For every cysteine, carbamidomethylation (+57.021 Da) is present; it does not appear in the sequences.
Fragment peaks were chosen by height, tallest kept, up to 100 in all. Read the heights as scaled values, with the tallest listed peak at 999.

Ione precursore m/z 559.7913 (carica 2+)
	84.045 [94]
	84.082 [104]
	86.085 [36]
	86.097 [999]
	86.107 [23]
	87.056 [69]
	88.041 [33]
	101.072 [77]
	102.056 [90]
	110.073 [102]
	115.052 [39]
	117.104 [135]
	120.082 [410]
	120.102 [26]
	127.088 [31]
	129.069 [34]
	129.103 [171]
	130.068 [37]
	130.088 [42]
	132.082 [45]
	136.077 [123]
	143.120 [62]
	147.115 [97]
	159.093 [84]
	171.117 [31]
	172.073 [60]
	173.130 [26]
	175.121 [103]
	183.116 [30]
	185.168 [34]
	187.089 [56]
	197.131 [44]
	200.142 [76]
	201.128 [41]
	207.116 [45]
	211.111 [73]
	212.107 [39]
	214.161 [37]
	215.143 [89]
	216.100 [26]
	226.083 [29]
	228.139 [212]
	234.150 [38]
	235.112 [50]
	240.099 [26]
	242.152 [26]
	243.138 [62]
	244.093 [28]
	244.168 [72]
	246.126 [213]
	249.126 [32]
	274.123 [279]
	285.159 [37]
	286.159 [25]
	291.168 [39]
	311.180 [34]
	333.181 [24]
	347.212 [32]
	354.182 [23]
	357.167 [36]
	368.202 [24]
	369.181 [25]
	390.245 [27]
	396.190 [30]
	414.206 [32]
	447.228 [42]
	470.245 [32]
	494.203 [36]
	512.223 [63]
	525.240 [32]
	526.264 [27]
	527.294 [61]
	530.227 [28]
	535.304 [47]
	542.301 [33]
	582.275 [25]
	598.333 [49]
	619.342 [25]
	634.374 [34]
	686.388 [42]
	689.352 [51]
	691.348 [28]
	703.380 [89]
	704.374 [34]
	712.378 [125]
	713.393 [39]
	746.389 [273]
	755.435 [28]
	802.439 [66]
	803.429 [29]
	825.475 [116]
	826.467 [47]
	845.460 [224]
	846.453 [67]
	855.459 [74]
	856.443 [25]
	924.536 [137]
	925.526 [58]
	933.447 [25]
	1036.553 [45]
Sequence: SWVGELTNGR
Reliability: 60%
Other candidates: another sequence or form, 40%
Explained peaks:
* 86.097 = imm L/I
* 274.123 = b2
* 746.389 = y7
* 845.460 = y8
* 246.126 = a2
* 175.121 = y1
* 84.045 = imm E-H2O
* 102.056 = imm E
* 159.093 = imm W
* 87.056 = imm N

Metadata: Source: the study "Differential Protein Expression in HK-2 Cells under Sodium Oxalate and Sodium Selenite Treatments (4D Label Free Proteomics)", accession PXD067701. The material is from Homo sapiens. For digestion, trypsin was used. Instrument = Q Exactive; fragmentation = HCD.